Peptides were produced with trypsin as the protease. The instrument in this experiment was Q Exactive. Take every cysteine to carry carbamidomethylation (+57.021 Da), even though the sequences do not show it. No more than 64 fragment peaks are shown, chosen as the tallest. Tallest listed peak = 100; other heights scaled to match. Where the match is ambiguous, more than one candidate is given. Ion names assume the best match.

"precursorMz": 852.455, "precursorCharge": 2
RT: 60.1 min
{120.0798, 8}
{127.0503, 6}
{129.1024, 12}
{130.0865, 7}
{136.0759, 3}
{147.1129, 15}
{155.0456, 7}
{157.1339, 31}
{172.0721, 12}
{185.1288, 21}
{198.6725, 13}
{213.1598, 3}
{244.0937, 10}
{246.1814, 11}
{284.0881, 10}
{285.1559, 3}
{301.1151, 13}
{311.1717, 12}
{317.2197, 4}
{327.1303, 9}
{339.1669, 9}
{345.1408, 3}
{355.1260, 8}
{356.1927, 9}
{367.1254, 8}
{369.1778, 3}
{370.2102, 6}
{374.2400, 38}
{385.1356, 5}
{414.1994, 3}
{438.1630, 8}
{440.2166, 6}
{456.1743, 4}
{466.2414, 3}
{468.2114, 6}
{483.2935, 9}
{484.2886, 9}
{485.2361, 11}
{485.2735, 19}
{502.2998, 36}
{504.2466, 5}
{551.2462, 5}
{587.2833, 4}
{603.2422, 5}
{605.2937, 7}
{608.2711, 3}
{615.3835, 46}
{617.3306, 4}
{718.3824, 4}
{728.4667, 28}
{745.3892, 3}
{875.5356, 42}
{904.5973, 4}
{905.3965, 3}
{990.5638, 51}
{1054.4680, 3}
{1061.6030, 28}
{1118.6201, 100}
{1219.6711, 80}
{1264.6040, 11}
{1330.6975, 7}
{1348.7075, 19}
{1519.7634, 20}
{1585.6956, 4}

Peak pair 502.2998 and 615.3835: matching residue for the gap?
Taking the difference yields 113.0837, in agreement with leucine or isoleucine (L/I), residue mass 113.0841.

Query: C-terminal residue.
K, that is, lysine.

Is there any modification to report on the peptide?
None to report.

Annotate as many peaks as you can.
| m/z | ion |
|---|---|
| 120.0798 | F immonium |
| 129.1024 | y1-H2O |
| 130.0865 | y1-NH3 |
| 147.1129 | y1 |
| 157.1339 | a2 |
| 172.0721 | internal GN |
| 185.1288 | b2 |
| 244.0937 | internal NE |
| 246.1814 | y2 |
| 285.1559 | internal LGN |
| 301.1151 | internal GNE |
| 317.2197 | y3 |
| 327.1303 | internal NET-H2O |
| 339.1669 | b4-NH3 |
| 345.1408 | internal NET |
| 356.1927 | b4 |
| 370.2102 | internal LQGA |
| 374.2400 | y4 |
| 414.1994 | internal LGNE |
| 468.2114 | b5-NH3 |
| 485.2361 | b5 |
| 485.2735 | y5-NH3 |
| 502.2998 | y5 |
| 615.3835 | y6 |
| 728.4667 | y7 |
| 875.5356 | y8 |
| 990.5638 | y9 |
| 1061.6030 | y10 |
| 1118.6201 | y11 |
| 1219.6711 | y12 |
| 1330.6975 | y13-H2O |
| 1348.7075 | y13 |
| 1519.7634 | y15 |

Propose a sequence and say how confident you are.
ALGNETGADFLLQGAVK - 0.99

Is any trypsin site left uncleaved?
No, none.